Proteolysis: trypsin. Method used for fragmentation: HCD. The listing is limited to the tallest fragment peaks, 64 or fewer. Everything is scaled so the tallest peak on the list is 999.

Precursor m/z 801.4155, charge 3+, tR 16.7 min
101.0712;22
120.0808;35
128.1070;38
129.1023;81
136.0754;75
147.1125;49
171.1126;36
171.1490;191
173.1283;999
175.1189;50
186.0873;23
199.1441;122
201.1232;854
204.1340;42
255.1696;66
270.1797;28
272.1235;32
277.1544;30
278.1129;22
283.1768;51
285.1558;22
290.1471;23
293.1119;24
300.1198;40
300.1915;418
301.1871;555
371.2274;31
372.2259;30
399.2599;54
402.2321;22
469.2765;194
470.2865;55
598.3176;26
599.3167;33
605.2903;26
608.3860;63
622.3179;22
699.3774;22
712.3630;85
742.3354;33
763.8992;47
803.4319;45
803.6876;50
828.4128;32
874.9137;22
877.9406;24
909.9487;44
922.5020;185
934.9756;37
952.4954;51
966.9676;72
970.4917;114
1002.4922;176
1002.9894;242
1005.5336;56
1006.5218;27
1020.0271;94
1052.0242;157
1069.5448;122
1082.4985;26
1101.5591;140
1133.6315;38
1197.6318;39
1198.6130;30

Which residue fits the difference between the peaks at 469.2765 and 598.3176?
The residue mass of glutamate (E) is 129.0426, which matches the gap of 129.0411.

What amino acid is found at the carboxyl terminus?
K = lysine.

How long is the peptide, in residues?
Length: 22 residues.

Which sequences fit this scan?
* SIVVANYEESIKM[Oxidation]PINEPAPGK (very strong, 99%)

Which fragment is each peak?
* 129.10 = y1-H2O
* 136.08 = imm. Y
* 147.11 = y1
* 171.11 = internal VA
* 171.15 = internal VV-CO
* 173.13 = a2
* 186.09 = internal AN
* 199.14 = internal VV
* 201.12 = b2
* 204.13 = y2
* 270.18 = internal VVA
* 278.11 = internal NY
* 283.18 = y3-H2O
* 285.16 = internal VAN
* 293.11 = internal YE
* 300.19 = b3
* 301.19 = y3
* 372.23 = y4
* 399.26 = b4
* 469.28 = y5
* 598.32 = y6
* 599.32 = y11^2
* 622.32 = internal PINEPA
* 699.38 = y13^2
* 712.36 = y7
* 763.90 = y14^2
* 828.41 = y15^2
* 909.95 = y16^2
* 922.50 = y9
* 934.98 = y17-CH4SO^2
* 966.97 = y17^2
* 970.49 = y18-CH4SO^2
* 1002.49 = y18^2
* 1002.99 = y18^2+i
* 1005.53 = y10-CH4SO
* 1020.03 = y19-CH4SO^2
* 1052.02 = y19^2
* 1069.54 = y10
* 1101.56 = y20^2
* 1133.63 = y11-CH4SO
* 1197.63 = y11

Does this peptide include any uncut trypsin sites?
The enzyme failed to cut after K12, giving a count of 1.

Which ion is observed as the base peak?
The signal at m/z 173.1283 corresponds to a2, namely the first 2 residues (SI), charge 1+, minus CO.

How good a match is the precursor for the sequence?
Referenced to the computed m/z of 801.4139, the error is +2.0 ppm.

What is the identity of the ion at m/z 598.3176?
The peak at m/z 598.3176 is assigned to y6, which represents the last 6 residues (EPAPGK), charge 1+.